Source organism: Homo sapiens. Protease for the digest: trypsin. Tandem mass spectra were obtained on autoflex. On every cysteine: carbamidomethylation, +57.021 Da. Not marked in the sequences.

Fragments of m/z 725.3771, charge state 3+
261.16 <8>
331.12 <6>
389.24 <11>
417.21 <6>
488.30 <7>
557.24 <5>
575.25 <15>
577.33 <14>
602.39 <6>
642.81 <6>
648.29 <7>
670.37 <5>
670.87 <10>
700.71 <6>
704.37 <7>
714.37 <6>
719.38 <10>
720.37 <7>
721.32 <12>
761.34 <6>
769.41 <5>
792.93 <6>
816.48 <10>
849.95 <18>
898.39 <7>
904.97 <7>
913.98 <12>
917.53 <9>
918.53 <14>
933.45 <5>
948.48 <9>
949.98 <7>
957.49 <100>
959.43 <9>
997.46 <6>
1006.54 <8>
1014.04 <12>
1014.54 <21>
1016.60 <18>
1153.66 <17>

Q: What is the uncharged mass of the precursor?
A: Neutral mass: 2173.109 Da; formula: (m/z − 1.00728) × 3.

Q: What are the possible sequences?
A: FLSENLMWHVTSQIVELK - secure

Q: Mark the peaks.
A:
- b2, 261.16
- internal-SEN, 331.12
- y3, 389.24
- y4, 488.30
- y10++, 577.33
- y11++, 670.37
- b6, 704.37
- prec-H2O+++, 719.38
- y7, 816.48
- y15-H2O++, 904.97
- y15++, 913.98
- y8, 917.53
- y16-H2O++, 948.48
- y16++, 957.49
- y17++, 1014.04
- b17++, 1014.54
- y9, 1016.60
- y10, 1153.66

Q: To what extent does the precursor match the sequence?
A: Expected m/z 725.3820; deviation -6.8 ppm.

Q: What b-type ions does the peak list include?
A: b2, b6 and b17.